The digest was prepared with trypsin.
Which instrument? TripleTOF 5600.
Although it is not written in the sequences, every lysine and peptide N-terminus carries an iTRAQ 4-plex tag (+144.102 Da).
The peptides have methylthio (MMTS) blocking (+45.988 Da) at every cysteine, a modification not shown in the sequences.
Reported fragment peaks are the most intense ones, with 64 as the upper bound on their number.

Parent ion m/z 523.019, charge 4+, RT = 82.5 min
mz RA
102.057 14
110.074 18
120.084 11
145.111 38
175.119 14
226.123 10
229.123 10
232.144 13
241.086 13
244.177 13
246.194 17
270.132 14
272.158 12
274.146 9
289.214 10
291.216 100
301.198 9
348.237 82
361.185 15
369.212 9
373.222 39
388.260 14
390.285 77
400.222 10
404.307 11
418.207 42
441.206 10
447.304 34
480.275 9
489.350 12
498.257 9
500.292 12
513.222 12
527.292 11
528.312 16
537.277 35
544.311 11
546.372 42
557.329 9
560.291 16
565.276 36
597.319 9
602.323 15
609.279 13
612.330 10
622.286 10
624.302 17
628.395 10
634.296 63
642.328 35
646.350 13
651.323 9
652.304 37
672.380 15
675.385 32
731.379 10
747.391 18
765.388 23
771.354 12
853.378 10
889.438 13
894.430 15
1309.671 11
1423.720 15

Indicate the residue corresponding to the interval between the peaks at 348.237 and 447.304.
It works out to 99.067, which fits valine (V) (residue mass 99.068).

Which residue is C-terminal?
Lysine (K)

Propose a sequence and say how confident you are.
VEPGDENNQDISSLVGK
Chance of being right: 0.99

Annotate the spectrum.
| m/z | ion |
|---|---|
| 244.18 | b1+ |
| 291.22 | y1+ |
| 348.24 | y2+ |
| 373.22 | b2+ |
| 447.30 | y3+ |
| 527.29 | b4+ |
| 624.30 | b5-H2O+ |
| 642.33 | b5+ |
| 771.35 | b6+ |
Likely co-fragmented peptide: SEGFSLEEGVVK [z=3] - b2+ 361.19, y2+ 390.29, b3+ 418.21, y3+ 489.35, y4+ 546.37, b4+ 565.28, b5+ 652.30, b6+ 765.39, b7+ 894.43